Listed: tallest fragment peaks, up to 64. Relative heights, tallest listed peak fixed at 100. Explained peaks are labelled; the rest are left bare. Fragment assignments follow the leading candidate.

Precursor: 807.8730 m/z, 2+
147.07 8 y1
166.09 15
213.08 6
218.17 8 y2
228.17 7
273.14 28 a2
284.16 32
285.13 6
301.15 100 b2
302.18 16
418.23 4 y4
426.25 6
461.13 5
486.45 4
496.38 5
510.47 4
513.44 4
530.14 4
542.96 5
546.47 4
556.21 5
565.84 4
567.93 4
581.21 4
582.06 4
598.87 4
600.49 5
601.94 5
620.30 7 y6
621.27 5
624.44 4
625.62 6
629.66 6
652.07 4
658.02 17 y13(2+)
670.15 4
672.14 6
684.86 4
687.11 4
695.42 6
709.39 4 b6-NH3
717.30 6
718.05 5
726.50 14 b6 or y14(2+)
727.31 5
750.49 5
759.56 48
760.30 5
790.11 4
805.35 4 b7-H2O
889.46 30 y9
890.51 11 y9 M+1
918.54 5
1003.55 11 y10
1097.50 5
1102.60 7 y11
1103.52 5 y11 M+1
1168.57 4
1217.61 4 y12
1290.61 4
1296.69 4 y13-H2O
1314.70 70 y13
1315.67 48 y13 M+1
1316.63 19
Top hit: YHPDVNPGDTTAEAK (confident)
Modified residues: none
Elemental formula: C69H103N19O26
Calculated mass: 1613.7322 Da
Share of listed intensity explained: 54%
Bond coverage: 9 of 14
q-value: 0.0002

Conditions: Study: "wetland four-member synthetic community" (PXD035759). Conditions of this sample: organism: Ruminiclostridium cellulolyticum + Desulfovibrio vulgaris + Methanospirillum hungatei + Methanosaeta concilii; strain: H10 + Hildenborough + JF-1 + GP6; material: cells (quad-culture cell pellet); medium: modified VM medium with 10 g/L cellulose. The protease used was trypsin. Fragmentation by HCD; spectra measured on LTQ Orbitrap Elite. Fragment masses are of low resolution, good to about 0.5 m/z.